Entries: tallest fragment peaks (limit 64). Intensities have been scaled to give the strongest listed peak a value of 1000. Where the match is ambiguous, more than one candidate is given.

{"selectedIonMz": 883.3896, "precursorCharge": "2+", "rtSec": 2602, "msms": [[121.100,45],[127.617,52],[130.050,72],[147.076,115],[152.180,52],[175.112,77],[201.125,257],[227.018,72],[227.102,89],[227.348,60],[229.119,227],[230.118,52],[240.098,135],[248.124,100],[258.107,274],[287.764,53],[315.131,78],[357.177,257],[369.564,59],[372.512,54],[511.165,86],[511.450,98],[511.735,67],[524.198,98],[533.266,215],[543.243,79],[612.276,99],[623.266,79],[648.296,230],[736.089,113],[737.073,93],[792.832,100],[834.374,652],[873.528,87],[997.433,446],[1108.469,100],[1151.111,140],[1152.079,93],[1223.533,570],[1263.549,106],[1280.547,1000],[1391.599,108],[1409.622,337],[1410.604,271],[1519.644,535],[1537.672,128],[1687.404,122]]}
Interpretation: VEQEGPEYWDRETQ
Probability correct: 99%
Close rivals: none
Mass error: +3.1 ppm; Share of listed intensity explained: 77%; Cleavages seen: 10 of 13; Protein's organism: Homo sapiens; Order not shown by the fragments: V1-E2, P6-E7, R11-E12
Ion assignments:
  147.076 y1
  248.124 y2
  533.266 y4
  648.296 y5
  834.374 y6
  997.433 y7
  1223.533 y9
  612.276 y9^2
  1280.547 y10
  1409.622 y11
  1537.672 y12
  229.119 b2
  357.177 b3
  543.243 b5
  130.050 y1-17
  230.118 y2-18
  1108.469 y8-18
  1263.549 y10-17
  1391.599 y11-18
  1519.644 y12-18
  623.266 b6-17
  201.125 a2
  227.102 internal PE
  240.098 internal EQ-18
  258.107 internal EQ
  315.131 internal QEG

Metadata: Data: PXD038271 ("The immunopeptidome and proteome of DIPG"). The material is from Homo sapiens. Sample conditions: strain: SU-DIPG35; material: cultured cells; health: diffuse intrinsic pontine glioma; medium: tumor stem medium; extract: HLA-A2 peptide pull-down (BB7.2); method: Q Exactive Plus, nanoLC-MS/MS DDA. Enzyme: none (no digestion step).